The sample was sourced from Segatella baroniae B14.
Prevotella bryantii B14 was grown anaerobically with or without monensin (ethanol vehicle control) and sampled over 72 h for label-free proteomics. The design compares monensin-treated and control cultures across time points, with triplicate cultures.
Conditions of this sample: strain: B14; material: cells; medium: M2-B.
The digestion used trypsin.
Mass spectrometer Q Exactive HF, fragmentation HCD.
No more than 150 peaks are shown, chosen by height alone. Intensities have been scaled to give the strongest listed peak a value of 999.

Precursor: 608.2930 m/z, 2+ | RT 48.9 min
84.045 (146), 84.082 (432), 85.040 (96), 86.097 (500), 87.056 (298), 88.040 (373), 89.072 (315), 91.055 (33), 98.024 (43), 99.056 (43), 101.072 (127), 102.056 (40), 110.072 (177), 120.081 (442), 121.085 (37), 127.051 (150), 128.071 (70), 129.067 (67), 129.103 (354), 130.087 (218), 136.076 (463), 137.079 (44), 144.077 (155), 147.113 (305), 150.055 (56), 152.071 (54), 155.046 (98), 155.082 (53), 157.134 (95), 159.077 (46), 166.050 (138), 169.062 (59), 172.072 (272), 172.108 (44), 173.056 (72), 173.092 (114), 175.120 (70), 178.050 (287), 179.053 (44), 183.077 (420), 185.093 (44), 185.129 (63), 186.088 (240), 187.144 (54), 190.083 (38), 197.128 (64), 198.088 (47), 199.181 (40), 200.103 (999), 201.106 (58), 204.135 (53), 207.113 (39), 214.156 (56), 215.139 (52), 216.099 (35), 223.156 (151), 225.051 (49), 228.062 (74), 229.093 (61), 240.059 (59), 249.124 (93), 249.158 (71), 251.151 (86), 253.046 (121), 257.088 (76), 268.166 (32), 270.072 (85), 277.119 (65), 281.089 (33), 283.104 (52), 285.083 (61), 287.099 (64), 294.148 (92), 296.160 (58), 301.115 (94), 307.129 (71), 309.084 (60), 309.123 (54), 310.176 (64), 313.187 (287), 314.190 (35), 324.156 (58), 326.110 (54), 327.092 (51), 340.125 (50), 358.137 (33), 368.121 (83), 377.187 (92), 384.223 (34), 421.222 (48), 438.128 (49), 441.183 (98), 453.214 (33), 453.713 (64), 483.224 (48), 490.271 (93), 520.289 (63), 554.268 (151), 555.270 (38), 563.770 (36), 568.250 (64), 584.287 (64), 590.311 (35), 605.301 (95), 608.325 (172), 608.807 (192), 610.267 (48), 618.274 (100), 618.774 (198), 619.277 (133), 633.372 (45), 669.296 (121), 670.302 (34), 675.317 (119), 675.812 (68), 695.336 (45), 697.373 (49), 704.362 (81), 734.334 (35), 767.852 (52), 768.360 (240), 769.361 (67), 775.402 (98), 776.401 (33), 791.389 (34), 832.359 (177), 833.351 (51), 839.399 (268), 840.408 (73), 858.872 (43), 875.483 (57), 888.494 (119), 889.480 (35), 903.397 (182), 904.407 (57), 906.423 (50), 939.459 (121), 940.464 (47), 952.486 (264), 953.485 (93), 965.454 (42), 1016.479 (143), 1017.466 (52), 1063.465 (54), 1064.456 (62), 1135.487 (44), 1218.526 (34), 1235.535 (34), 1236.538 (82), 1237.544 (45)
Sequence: AQLAYDLM(+15.99)M(+15.99)K
Probability: 99%
Theoretical neutral mass: 1214.5675 Da
Precursor mass error: +3.2 ppm
Intensity explained: 46%
Order taken from the database: A1-Q2
Labelled peaks: 84.045 (immonium Q-NH3); 84.082 (immonium K-NH3); 86.097 (immonium L/I); 88.040 (immonium D); 101.072 (immonium Q); 129.103 (y(1)-H2O); 130.087 (y(1)-NH3); 136.076 (immonium Y); 137.079 (immonium Y isotope); 147.113 (y(1)); 172.108 (a(2)); 183.077 (b(2)-NH3); 200.103 (b(2)); 201.106 (b(2) isotope); 277.119 (y(2)-NH3); 294.148 (y(2)); 296.160 (b(3)-NH3); 313.187 (b(3)); 314.190 (b(3) isotope); 377.187 (y(3)-CH4SO); 384.223 (b(4)); 441.183 (y(3)); 490.271 (y(4)-CH4SO); 554.268 (y(4)); 555.270 (y(4) isotope); 563.770 (y(9)-H2O 2+); 605.301 (y(5)-CH4SO); 669.296 (y(5)); 670.302 (y(5) isotope); 768.360 (y(6)-CH4SO); 769.361 (y(6)-CH4SO isotope); 775.402 (b(7)); 776.401 (b(7) isotope); 832.359 (y(6)); 839.399 (y(7)-CH4SO); 840.408 (y(7)-CH4SO isotope); 903.397 (y(7)); 904.407 (y(7) isotope); 952.486 (y(8)-CH4SO); 953.485 (y(8)-CH4SO isotope); 1016.479 (y(8))